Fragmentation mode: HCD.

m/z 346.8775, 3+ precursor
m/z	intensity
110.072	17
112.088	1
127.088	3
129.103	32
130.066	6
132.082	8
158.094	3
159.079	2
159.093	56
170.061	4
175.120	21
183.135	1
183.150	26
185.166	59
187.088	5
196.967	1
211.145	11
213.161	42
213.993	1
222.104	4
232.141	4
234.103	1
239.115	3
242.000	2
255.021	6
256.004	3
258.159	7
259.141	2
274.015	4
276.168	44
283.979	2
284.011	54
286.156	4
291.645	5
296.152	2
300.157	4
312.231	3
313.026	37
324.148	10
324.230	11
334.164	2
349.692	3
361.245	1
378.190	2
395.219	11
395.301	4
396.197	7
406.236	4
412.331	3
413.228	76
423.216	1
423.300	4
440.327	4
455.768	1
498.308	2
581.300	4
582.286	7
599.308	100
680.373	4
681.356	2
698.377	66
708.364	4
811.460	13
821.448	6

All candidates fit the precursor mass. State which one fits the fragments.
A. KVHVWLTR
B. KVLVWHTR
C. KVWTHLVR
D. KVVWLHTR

Option: B; peptide: KVLVWHTR. Ion matches (b and y): 5 for A, 11 for B, 4 for C and 6 for D.

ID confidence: 0.99
Labelled peaks:
  175.120 y1
  276.168 y2
  413.228 y3
  599.308 y4
  300.157 y4^2
  698.377 y5
  349.692 y5^2
  811.460 y6
  406.236 y6^2
  455.768 y7^2
  440.327 b4
  158.094 y1-17
  258.159 y2-18
  259.141 y2-17
  395.219 y3-18
  396.197 y3-17
  581.300 y4-18
  582.286 y4-17
  291.645 y4-17^2
  680.373 y5-18
  681.356 y5-17
  211.145 b2-17
  324.230 b3-17
  423.300 b4-17
  412.331 a4
  185.166 VL-28 internal
  213.161 VL internal
  239.115 HT internal
  286.156 VW internal
  296.152 WH-28 internal
  312.231 VLV internal
  324.148 WH internal
  423.216 VWH internal
  498.308 VLVW internal
  110.072 imm(H)
  112.088 imm(R-17)
  159.093 imm(W)